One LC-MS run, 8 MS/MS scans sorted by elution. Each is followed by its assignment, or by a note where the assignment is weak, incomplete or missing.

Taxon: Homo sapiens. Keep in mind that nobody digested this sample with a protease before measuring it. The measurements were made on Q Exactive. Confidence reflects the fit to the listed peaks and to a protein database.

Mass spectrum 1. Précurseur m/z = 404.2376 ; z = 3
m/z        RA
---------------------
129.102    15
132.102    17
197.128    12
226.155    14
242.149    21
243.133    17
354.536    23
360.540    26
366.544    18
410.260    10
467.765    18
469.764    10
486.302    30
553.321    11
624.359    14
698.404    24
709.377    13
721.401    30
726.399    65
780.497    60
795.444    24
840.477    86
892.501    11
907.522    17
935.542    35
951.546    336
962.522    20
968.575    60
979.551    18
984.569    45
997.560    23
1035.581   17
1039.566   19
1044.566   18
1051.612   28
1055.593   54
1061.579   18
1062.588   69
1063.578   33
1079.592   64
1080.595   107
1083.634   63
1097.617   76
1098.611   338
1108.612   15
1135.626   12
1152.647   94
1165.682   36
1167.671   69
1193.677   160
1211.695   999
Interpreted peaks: 132.10 is y1+ +L, 410.26 is b3+ +RPR, 726.40 is b6+ +TNT, 951.55 is b8+ +PK, 242.15 is y2-H2O+, 243.13 is y2-NH3+, 709.38 is b6-NH3+, 467.77 is b8-NH3++, 698.40 is a6+
Interpretation: RPRTNTPKQL
Confidence in the match: 90%
Theoretical neutral mass: 1209.6942 Da | Mass error: -2.7 ppm | Share of listed intensity explained: 15% | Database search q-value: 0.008 | Protein's organism: Homo sapiens | Measured neutral mass: 1209.691 Da | Residues the ladder does not order: R1-R3, T4-T6, P7-K8

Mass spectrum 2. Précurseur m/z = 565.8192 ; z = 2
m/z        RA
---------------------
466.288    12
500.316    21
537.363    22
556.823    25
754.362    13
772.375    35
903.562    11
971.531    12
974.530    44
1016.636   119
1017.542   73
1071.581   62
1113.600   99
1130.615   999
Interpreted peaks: 974.53 is y8+, 772.38 is b6-NH3+, 556.82 is precursor-H2O++
Interpretation: RPYRESPLL
Confidence in the match: 60%
Measured neutral mass: 1129.624 Da

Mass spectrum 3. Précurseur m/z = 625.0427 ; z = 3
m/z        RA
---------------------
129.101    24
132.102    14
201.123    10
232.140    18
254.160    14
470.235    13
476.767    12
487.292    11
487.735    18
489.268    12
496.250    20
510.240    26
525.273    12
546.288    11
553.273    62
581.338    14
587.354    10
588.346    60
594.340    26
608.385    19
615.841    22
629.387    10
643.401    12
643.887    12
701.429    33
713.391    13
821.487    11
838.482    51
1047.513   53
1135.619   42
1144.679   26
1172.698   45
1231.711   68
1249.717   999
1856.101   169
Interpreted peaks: 232.14 is y2+ +GR, 588.35 is y5+ +VKE, 701.43 is y6+ +L, 838.48 is y7+ +H, 476.77 is y8++ +N, 581.34 is b5+, 1172.70 is b10+, 643.40 is b11++ +L, 821.49 is b14++ +VKE
Interpretation: IPRVDVLKNHLVKEGR
Confidence in the match: 90%
Theoretical neutral mass: 1872.1057 Da | Mass error: +0.3 ppm | Share of listed intensity explained: 13% | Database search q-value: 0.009 | Protein's organism: Homo sapiens | Measured neutral mass: 1872.106 Da | Residues the ladder does not order: I1-D5, V6-K8, V12-E14, G15-R16

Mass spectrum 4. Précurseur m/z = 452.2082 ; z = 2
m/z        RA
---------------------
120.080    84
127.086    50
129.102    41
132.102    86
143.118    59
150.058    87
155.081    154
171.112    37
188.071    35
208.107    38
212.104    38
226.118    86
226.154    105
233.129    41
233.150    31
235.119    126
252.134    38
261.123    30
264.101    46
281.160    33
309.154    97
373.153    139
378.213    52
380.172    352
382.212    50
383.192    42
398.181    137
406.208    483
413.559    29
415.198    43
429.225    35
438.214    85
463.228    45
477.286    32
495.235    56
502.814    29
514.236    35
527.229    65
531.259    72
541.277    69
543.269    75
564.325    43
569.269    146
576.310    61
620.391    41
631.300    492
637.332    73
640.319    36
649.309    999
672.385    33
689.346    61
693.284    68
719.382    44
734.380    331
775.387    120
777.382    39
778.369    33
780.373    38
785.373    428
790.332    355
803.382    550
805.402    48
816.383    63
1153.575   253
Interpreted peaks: 150.06 is y1+ +M, 264.10 is y2+ +N, 531.26 is y5+ +PGI, 155.08 is b2+ +GP, 226.12 is b3+ +A, 373.15 is b4+ +M(ox), 527.23 is b6+ +PG, 640.32 is b7+ +I, 514.24 is y5-NH3+, 208.11 is b3-H2O+, 309.15 is b4-CH4SO+, 406.21 is b5-CH4SO+, 463.23 is b6-CH4SO+, 576.31 is b7-CH4SO+, 127.09 is a2+
Interpretation: GPAM(ox)PGINM
Confidence in the match: 90%
Theoretical neutral mass: 902.3990 Da | Mass error: +3.1 ppm | Share of listed intensity explained: 20% | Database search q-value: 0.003 | Protein's organism: Homo sapiens | Measured neutral mass: 902.402 Da | Residues the ladder does not order: G1-P2, P5-G6

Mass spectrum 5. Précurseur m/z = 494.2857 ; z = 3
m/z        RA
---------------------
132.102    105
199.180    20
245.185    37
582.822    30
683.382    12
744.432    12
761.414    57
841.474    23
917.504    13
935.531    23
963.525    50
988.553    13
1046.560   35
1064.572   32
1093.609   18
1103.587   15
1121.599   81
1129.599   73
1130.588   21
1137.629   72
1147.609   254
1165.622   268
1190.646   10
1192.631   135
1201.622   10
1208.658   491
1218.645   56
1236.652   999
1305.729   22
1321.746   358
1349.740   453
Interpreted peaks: 132.10 is y1+ +L, 245.19 is y2+ +L, 963.53 is b9+, 1064.57 is b10+ +T, 1165.62 is b11+ +T, 1236.65 is b12+ +A, 1349.74 is b13+ +L, 1046.56 is b10-H2O+, 1147.61 is b11-H2O+, 1218.65 is b12-H2O+, 935.53 is a9+, 1137.63 is a11+, 1208.66 is a12+, 1321.75 is a13+
Interpretation: APRGRAAPWTTALL
Confidence in the match: 90%
Theoretical neutral mass: 1479.8310 Da | Mass error: +2.9 ppm | Share of listed intensity explained: 85% | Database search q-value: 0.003 | Protein's organism: Homo sapiens | Measured neutral mass: 1479.835 Da | Residues the ladder does not order: A1-W9

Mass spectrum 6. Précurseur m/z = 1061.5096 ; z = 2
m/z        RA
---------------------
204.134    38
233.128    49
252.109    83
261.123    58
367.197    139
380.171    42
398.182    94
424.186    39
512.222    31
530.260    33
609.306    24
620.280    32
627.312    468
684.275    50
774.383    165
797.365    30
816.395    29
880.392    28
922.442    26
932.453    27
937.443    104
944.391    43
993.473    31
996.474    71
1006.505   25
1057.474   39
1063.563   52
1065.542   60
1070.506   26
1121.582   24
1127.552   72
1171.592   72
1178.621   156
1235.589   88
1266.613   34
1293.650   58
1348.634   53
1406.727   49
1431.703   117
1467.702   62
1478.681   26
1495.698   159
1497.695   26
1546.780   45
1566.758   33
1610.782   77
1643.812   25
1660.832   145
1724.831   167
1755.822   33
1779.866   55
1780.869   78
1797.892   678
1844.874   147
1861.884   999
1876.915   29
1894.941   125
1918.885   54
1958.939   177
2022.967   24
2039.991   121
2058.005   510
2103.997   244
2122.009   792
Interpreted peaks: 204.13 is y2+ +GK, 367.20 is y3+ +Y, 530.26 is y4+ +Y, 627.31 is y5+ +P, 774.38 is y6+ +F, 937.44 is y7+ +Y, 1065.54 is y8+ +K, 1178.62 is y9+ +L, 1293.65 is y10+ +D, 1406.73 is y11+ +I, 1610.78 is y13+ +GM(ox), 1724.83 is y14+ +N, 1861.88 is y15+ +H, 1958.94 is y16+ +P, 261.12 is b2+ +YP, 398.18 is b3+ +H, 512.22 is b4+ +N, 944.39 is b8+, 1057.47 is b9+ +L, 1348.63 is b11+ +KY, 1495.70 is b12+ +F, 1755.82 is b14+ +PY, 1918.89 is b15+ +Y, 1660.83 is y14-CH4SO+, 1797.89 is y15-CH4SO+, 1844.87 is y15-NH3+, 922.44 is y15-H2O++, 1894.94 is y16-CH4SO+, 380.17 is b3-H2O+, 880.39 is b8-CH4SO+, 993.47 is b9-CH4SO+, 1431.70 is b12-CH4SO+, 1478.68 is b12-NH3+, 233.13 is a2+, 1467.70 is a12+, 2122.01 is precursor+, 252.11 is internal HN, 424.19 is internal PYY
Interpretation: YPHNGM(ox)IDLKYFPYYGK
Confidence in the match: 99%
Theoretical neutral mass: 2121.0030 Da | Mass error: +0.8 ppm | Share of listed intensity explained: 75% | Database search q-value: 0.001 | Protein's organism: Homo sapiens | Measured neutral mass: 2121.005 Da | Residues the ladder does not order: G5-M6, G16-K17

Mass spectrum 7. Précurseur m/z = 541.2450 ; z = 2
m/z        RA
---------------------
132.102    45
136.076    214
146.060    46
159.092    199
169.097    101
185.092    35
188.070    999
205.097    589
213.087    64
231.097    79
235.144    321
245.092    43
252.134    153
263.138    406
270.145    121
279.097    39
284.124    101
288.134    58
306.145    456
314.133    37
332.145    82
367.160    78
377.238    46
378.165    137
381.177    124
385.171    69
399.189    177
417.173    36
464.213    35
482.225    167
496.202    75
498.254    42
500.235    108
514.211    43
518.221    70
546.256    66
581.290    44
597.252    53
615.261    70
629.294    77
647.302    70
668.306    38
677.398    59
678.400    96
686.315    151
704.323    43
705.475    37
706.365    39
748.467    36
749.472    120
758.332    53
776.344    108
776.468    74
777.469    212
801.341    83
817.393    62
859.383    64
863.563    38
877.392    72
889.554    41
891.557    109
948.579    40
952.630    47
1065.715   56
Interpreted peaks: 205.10 is y1+ +W, 306.15 is y2+ +T, 704.32 is y6+, 263.14 is b2+ +VY, 378.17 is b3+ +D, 546.26 is b5+ +PA, 647.30 is b6+ +T, 776.34 is b7+ +E, 877.39 is b8+ +T, 288.13 is y2-H2O+, 417.17 is y3-H2O+, 518.22 is y4-H2O+, 686.32 is y6-H2O+, 801.34 is y7-H2O+, 629.29 is b6-H2O+, 758.33 is b7-H2O+, 859.38 is b8-H2O+, 235.14 is a2+, 169.10 is internal PA, 185.09 is internal DP-CO, 213.09 is internal DP, 231.10 is internal TE, 252.13 is internal PAT-H2O, 270.15 is internal PAT, 279.10 is internal YD, 284.12 is internal DPA, 314.13 is internal TET-H2O, 332.15 is internal TET, 385.17 is internal DPAT, 399.19 is internal PATE, 500.24 is internal PATET, 136.08 is imm Y, 159.09 is imm W
Interpretation: VYDPATETW
Confidence in the match: 95%
Theoretical neutral mass: 1080.4764 Da | Mass error: -0.9 ppm | Share of listed intensity explained: 60% | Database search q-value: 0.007 | Protein's organism: Homo sapiens | Measured neutral mass: 1080.475 Da | Residues the ladder does not order: V1-Y2, P4-A5

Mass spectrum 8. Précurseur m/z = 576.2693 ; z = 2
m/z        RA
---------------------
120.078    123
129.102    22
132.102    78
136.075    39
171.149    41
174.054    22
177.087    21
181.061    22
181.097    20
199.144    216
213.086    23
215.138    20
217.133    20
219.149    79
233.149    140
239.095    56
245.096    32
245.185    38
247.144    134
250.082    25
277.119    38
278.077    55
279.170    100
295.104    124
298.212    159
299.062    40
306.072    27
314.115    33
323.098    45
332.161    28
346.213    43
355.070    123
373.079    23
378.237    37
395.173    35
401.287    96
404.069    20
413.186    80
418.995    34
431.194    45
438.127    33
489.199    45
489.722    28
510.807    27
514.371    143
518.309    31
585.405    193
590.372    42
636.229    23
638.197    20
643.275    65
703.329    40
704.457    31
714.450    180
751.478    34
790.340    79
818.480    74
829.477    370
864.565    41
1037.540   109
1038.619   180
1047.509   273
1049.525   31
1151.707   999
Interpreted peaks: 132.10 is y1+ +L, 233.15 is y2+ +T, 245.10 is b2+ +M(ox)P, 431.19 is b4+ +SV, 643.28 is b6+ +PD, 790.34 is b7+ +F, 215.14 is y2-H2O+, 703.33 is y6-H2O+, 181.10 is b2-CH4SO+, 314.12 is b3-H2O+, 413.19 is b4-H2O+, 120.08 is imm F
Interpretation: M(ox)PSVPDFETL
Confidence in the match: 90%
Theoretical neutral mass: 1150.5216 Da | Mass error: +2.1 ppm | Share of listed intensity explained: 14% | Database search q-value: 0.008 | Protein's organism: Homo sapiens | Measured neutral mass: 1150.524 Da | Residues the ladder does not order: M1-P2, S3-V4, P5-D6